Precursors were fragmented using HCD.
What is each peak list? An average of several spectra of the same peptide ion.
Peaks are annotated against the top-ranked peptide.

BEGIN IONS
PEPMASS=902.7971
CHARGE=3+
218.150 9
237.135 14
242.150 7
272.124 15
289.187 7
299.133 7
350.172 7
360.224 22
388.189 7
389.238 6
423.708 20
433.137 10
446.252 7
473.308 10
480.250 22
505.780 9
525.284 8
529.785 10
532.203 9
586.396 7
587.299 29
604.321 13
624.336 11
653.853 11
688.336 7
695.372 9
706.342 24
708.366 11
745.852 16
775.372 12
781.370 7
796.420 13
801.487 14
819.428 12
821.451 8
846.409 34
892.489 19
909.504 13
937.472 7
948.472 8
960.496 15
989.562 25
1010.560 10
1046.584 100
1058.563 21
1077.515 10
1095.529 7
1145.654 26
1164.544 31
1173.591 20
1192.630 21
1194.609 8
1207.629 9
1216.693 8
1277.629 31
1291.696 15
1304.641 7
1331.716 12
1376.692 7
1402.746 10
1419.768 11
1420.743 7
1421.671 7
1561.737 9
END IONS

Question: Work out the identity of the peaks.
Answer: {"218.150": "y2", "237.135": "b2", "242.150": "int. QL", "289.187": "y3", "360.224": "y4", "388.189": "b7²⁺", "423.708": "b8²⁺", "433.137": "int. DMAD", "473.308": "y5", "480.250": "b9²⁺", "529.785": "b10²⁺", "586.396": "y6", "587.299": "b11²⁺", "624.336": "int. PQAIVD", "688.336": "b13²⁺", "745.852": "b14²⁺", "775.372": "b7", "781.370": "b15²⁺", "801.487": "y8", "846.409": "b8", "989.562": "y10", "1046.584": "y11", "1058.563": "b10", "1145.654": "y12", "1173.591": "b11", "1216.693": "y13", "1304.641": "b12", "1331.716": "y14", "1402.746": "y15", "1561.737": "b15"}

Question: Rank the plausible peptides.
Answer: VHPESPQAIVDMADAVGSTSQLIAAAK - almost certain

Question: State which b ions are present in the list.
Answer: b2, b7, b8, b9, b10, b11, b12, b13, b14 and b15.

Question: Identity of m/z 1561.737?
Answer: Assignment for m/z 1561.737: b15, i.e. the first 15 residues (VHPESPQAIVDMADA), charge 1+.